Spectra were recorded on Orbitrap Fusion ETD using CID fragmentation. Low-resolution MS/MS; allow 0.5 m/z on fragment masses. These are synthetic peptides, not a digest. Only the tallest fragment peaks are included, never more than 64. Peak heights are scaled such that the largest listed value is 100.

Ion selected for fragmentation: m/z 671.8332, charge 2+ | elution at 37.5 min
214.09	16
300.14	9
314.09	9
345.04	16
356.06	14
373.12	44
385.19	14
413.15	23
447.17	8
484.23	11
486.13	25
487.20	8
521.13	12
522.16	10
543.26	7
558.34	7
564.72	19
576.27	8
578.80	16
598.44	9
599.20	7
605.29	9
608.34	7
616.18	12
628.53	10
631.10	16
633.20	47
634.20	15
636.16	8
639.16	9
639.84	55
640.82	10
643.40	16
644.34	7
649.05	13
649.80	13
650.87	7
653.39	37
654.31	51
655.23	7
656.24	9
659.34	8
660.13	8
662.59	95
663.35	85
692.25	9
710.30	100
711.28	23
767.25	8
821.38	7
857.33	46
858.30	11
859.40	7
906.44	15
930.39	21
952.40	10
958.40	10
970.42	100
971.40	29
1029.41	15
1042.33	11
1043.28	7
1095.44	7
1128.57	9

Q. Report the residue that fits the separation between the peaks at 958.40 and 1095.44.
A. The gap comes to 137.04. The residue that fits is histidine (H), residue mass 137.06.

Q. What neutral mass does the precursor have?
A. Evaluating 2 × (m/z − 1.00728) gives 1341.652 Da.

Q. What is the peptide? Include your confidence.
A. WWLM(ox)PEVHTK (0.99)

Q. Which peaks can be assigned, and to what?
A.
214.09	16 [?]
300.14	9 [?]
314.09	9 [?]
345.04	16 [a2]
356.06	14 [?]
373.12	44 [b2]
385.19	14 [y3]
413.15	23 [?]
447.17	8 [?]
484.23	11 [y4]
486.13	25 [b3]
487.20	8 [b3 13C]
521.13	12 [?]
522.16	10 [?]
543.26	7 [?]
558.34	7 [?]
564.72	19 [?]
576.27	8 [?]
578.80	16 [y9++]
598.44	9 [?]
599.20	7 [?]
605.29	9 [a4]
608.34	7 [?]
616.18	12 [?]
628.53	10 [?]
631.10	16 [?]
633.20	47 [b4]
634.20	15 [b4 13C]
636.16	8 [?]
639.16	9 [?]
639.84	55 [?]
640.82	10 [?]
643.40	16 [?]
644.34	7 [?]
649.05	13 [?]
649.80	13 [?]
650.87	7 [?]
653.39	37 [?]
654.31	51 [?]
655.23	7 [?]
656.24	9 [?]
659.34	8 [?]
660.13	8 [?]
662.59	95 [parent-H2O++]
663.35	85 [?]
692.25	9 [y6-H2O]
710.30	100 [y6]
711.28	23 [y6 13C]
767.25	8 [?]
821.38	7 [?]
857.33	46 [y7]
858.30	11 [y7 13C]
859.40	7 [?]
906.44	15 [?]
930.39	21 [a7]
952.40	10 [y8-H2O]
958.40	10 [b7]
970.42	100 [y8]
971.40	29 [y8 13C]
1029.41	15 [?]
1042.33	11 [?]
1043.28	7 [?]
1095.44	7 [b8]
1128.57	9 [?]

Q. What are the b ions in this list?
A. b2, b3, b4, b7 and b8.

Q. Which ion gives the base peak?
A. m/z 970.42 corresponds to y8, i.e. the last 8 residues (LMPEVHTK), charge 1+.

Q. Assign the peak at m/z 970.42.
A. m/z 970.42 is y8: the last 8 residues (LMPEVHTK), charge 1+.